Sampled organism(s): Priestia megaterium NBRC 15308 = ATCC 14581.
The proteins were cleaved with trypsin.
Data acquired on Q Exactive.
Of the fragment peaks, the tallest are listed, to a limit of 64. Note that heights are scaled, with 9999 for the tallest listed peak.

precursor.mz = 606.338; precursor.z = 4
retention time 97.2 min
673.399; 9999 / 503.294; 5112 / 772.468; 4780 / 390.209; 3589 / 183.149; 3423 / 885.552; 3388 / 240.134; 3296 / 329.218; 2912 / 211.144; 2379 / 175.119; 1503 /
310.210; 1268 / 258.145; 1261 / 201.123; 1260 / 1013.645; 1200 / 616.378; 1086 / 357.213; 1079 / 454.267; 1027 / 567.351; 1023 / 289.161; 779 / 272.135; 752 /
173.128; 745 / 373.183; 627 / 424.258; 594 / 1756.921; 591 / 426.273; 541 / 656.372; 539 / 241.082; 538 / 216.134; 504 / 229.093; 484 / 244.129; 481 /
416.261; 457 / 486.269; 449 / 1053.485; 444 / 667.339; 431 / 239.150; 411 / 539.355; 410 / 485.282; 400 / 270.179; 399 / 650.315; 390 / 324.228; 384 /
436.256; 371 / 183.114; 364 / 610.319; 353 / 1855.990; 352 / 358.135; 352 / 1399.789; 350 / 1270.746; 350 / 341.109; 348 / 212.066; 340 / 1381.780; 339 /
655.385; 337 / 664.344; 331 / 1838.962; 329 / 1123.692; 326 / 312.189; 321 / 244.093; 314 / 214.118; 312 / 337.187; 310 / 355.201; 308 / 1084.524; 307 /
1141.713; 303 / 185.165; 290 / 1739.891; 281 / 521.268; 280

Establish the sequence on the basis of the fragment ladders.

Precursor at m/z 606.338 and 4+, hence neutral mass 2421.323 Da.

y series | from C-terminus | start H2O + H+ (19.018):
y1 175.119: +156.101 = R
y2 289.161: +114.042 = N
y3 390.209: +101.048 = T
y4 503.294: +113.085 = L/I
y5 616.378: +113.084 = L/I
y6 673.399: +57.021 = G
y7 772.468: +99.069 = V
y8 885.552: +113.084 = L/I
y9 1013.645: +128.093 = K
y10 1141.713: +128.068 = Q
y11 1270.746: +129.033 = E
y12 1399.789: +129.043 = E
y? 1756.921: +357.132 = a gap that this step does not resolve
y? 1855.990: +99.069 = V
The whole peptide (MH+) lies 566.34 above the last y ion, matching a gap that this step does not resolve

Starting from a proton (1.007), the b series reads from the N-terminus:
b2 201.123: +200.116 = perhaps L/I + S, or T + V (order unknown)
b3 258.145: +57.022 = G
b4 357.213: +99.068 = V
b5 454.267: +97.054 = P
b6 567.351: +113.084 = L/I

Partial sequence: <gap 200.116>GVPLV<gap 357.132>EEQKLVGLLTNR. Leu and Ile weigh the same, so both are written L.

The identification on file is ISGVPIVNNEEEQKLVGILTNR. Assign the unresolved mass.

Gap 200.116 -> IS (200.116)
Gap 357.132 -> NNE (357.128)
The peptide's calculated mass is 2421.323 Da.

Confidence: 0.99
Marked peaks:
| m/z | ion |
|---|---|
| 173.128 | a2 |
| 175.119 | y1 |
| 183.114 | b2-H2O |
| 183.149 | int. PI-CO |
| 201.123 | b2 |
| 211.144 | int. PI |
| 214.118 | int. VN |
| 229.093 | int. NN |
| 240.134 | b3-H2O |
| 244.093 | int. NE |
| 244.129 | int. SGV |
| 258.145 | b3 |
| 270.179 | int. LVG |
| 272.135 | y2-NH3 |
| 289.161 | y2 |
| 310.210 | int. VPI |
| 329.218 | a4 |
| 357.213 | b4 |
| 358.135 | int. NNE |
| 373.183 | y3-NH3 |
| 390.209 | y3 |
| 424.258 | y11 3+ |
| 426.273 | a5 |
| 436.256 | b5-H2O |
| 454.267 | b5 |
| 485.282 | y4-H2O |
| 486.269 | y4-NH3 |
| 503.294 | y4 |
| 539.355 | a6 |
| 567.351 | b6 |
| 616.378 | y5 |
| 655.385 | y6-H2O |
| 656.372 | y6-NH3 |
| 667.339 | int. PIVNNE |
| 673.399 | y6 |
| 772.468 | y7 |
| 885.552 | y8 |
| 1013.645 | y9 |
| 1123.692 | y10-H2O |
| 1141.713 | y10 |
| 1270.746 | y11 |
| 1381.780 | y12-H2O |
| 1399.789 | y12 |
| 1739.891 | y15-NH3 |
| 1756.921 | y15 |
| 1838.962 | y16-NH3 |
| 1855.990 | y16 |